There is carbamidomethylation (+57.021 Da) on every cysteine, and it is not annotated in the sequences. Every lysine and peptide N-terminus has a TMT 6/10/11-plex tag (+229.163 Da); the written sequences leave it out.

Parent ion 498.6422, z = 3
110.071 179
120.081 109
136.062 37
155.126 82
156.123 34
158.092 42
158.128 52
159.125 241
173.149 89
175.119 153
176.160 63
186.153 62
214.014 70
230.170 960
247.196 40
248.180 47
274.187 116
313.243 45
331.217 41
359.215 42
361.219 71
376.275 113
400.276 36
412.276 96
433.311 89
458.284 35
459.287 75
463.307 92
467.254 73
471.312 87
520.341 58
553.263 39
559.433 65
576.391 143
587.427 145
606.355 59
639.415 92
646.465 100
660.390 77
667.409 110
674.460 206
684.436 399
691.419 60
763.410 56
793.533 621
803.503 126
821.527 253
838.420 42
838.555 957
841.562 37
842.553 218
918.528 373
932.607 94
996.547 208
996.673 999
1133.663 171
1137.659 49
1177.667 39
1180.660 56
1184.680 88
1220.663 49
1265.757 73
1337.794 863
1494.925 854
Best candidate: TKDDISK (prob. 0.90)
PTMs: only the fixed ones
Precursor error: -1.5 ppm
Share of listed intensity explained: 17%
Bond coverage: 5 of 6
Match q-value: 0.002
Measured neutral mass: 1492.905 Da
Peak identities:
| m/z | ion |
|---|---|
| 230.170 | whole tag |
| 918.528 | b4 |
| 576.391 | y3 |
| 803.503 | b3 |
| 376.275 | y1 |
| 463.307 | y2 |
| 691.419 | y4 |
| 331.217 | b1 |

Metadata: The material is from Homo sapiens. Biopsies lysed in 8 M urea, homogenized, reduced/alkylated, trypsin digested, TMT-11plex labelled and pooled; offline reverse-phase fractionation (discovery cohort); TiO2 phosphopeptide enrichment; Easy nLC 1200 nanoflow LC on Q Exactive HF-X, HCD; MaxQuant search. Recorded for this sample: material: esophageal biopsy; multiplexed: Barrett's esophagus, paired adjacent normal and non-Barrett's control biopsies. Digestion: trypsin. Tandem mass spectra were obtained on Q Exactive HF-X. Fragments with a clear isotope pattern were recalculated as singly charged ions.